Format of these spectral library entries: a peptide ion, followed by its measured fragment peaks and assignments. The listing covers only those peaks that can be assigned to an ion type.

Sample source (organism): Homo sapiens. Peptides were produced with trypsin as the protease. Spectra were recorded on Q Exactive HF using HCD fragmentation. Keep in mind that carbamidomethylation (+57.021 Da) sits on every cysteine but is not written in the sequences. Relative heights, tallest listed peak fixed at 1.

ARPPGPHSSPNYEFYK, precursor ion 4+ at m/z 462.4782
102.055/0.15 (imm. E)
110.072/0.70 (imm. H)
120.081/0.69 (imm. F)
127.087/0.33 (int PG-CO)
129.102/0.62 (y1-H2O+)
130.086/0.30 (y1-NH3+)
136.076/1.00 (imm. Y)
147.113/0.55 (y1+)
155.081/0.47 (int PG)
211.119/0.12 (b2-NH3+)
212.103/0.11 (int PN)
240.136/0.11 (b5++)
310.177/0.22 (y2+)
357.194/0.17 (b7++)
400.711/0.13 (b8++)
435.222/0.37 (b9-H2O++)
444.227/0.47 (b9++)
457.245/0.23 (y3+)
549.775/0.19 (b11++)
568.278/0.13 (y4-H2O+)
Confidence: 99%

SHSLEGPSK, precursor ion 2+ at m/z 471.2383
102.055/0.08 (imm. E)
110.072/0.37 (imm. H)
129.102/1.00 (y1-H2O+)
130.086/0.24 (y1-NH3+)
147.113/0.32 (y1+)
197.104/0.17 (a2+)
225.098/0.74 (b2+)
312.127/0.09 (b3+)
331.197/0.09 (y3+)
388.219/0.24 (y4+)
427.723/0.14 (y8++)
462.236/0.10 (precursor-H2O++)
517.261/0.10 (y5+)
630.346/0.10 (y6+)
717.377/0.50 (y7+)
Confidence: 99%